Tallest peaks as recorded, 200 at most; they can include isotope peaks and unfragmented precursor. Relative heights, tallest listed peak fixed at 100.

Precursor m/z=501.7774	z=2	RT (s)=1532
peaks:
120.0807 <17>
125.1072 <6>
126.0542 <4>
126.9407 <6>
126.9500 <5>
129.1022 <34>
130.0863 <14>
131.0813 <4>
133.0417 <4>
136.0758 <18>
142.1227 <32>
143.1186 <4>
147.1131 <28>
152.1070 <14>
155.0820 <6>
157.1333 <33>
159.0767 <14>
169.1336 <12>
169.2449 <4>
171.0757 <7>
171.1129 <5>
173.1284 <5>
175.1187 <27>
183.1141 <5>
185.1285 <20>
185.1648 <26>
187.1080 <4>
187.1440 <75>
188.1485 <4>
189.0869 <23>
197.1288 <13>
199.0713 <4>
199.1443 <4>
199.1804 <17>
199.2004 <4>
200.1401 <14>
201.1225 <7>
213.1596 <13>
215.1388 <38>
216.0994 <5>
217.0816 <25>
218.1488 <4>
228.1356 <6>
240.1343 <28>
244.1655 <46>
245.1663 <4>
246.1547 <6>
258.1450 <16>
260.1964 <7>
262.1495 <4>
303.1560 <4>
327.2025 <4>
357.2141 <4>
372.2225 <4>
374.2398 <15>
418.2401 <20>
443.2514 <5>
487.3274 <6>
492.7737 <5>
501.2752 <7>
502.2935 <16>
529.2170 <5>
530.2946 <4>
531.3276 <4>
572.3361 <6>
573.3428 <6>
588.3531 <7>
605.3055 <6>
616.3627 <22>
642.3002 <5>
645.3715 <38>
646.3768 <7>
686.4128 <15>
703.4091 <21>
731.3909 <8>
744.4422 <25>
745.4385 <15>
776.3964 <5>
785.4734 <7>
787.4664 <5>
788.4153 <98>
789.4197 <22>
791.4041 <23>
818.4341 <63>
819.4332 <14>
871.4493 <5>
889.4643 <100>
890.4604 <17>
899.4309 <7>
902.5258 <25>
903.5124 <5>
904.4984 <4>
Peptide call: LTGDELNLK, very strong
Elemental formula: C43H75N11O16; Theoretical neutral mass: 1001.5393 Da; Precursor error: +0.9 ppm; Bonds covered: 8 of 8; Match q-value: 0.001; Observed mass: 1001.540 Da; Residues the ladder does not order: none
Identified fragments:
889.4643  y8
788.4153  y7
187.1440  a2
244.1655  y4^2
215.1388  b2
129.1022  y1-H2O
147.1131  y1
789.4197  y7 iso1
616.3627  y5
890.4604  y8 iso1
374.2398  y3
130.0863  y1-NH3
197.1288  b2-H2O
731.3909  y6
260.1964  y2
487.3274  y4
871.4493  y8-H2O
492.7737  p-H2O^2
357.2141  y3-NH3
188.1485  a2 iso1
Likely interfering peptide: VLNFSAGPAK (2+), giving b2 213.1596, y2 218.1488, b3 327.2025, y4 372.2225, y6 530.2946, y8 791.4041

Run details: Digestion enzyme: trypsin. Fragmented by HCD.